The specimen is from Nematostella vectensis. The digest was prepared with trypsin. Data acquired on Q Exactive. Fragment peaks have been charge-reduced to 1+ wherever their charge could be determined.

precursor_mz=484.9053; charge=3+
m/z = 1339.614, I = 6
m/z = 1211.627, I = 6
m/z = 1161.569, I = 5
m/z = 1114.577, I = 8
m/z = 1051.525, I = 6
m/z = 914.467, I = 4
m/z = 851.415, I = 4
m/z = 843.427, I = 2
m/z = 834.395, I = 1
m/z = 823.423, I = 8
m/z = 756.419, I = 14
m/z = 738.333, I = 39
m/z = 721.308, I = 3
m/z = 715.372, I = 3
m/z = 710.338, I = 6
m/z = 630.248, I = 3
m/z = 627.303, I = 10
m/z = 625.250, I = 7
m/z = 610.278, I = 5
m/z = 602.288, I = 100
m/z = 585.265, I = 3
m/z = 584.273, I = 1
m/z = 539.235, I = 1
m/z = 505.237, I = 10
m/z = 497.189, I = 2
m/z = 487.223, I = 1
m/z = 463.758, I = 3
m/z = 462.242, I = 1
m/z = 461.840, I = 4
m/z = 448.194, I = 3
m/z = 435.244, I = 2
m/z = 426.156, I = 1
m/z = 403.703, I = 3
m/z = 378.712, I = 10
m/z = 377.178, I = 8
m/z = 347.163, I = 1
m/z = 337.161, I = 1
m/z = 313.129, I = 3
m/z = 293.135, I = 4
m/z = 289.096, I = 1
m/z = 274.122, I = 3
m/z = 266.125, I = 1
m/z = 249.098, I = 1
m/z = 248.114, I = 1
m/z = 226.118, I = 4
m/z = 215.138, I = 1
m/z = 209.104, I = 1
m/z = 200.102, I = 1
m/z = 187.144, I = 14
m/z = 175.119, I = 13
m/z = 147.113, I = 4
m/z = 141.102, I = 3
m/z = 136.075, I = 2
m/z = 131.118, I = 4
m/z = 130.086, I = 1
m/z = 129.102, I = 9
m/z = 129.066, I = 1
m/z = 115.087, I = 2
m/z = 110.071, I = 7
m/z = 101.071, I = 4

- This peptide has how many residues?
  Residues: 12.

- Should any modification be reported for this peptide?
  Yes. On the peptide: carbamidomethylation on C2.

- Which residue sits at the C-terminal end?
  Arginine, symbol R.

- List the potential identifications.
  LC(cam)QHAQIPQSDR (very strong, 99%)

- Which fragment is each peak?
  - y1, 175.119
- y3, 377.178
- y4, 505.237
- y5, 602.288
- y6, 715.372
- y7, 843.427
- y8, 914.467
- y9, 1051.525
- y11, 1339.614
- b2, 274.122
- b4, 539.235
- b5, 610.278
- b6, 738.333
- b7, 851.415
- y4-H2O, 487.223
- y5-H2O, 584.273
- y5-NH3, 585.265
- y5-NH3(2+), 293.135
- y10-H2O, 1161.569
- b6-NH3, 721.308
- b7-NH3, 834.395
- a6, 710.338
- a7, 823.423
- AQ internal, 200.102
- HA internal, 209.104
- PQ internal, 226.118
- QH internal, 266.125
- C(cam)Q internal, 289.096
- QHA internal, 337.161
- C(cam)QH internal, 426.156
- C(cam)QHA internal, 497.189
- imm Q, 101.071
- imm H, 110.071

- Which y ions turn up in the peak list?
  y1, y3, y4, y5, y6, y7, y8, y9 and y11.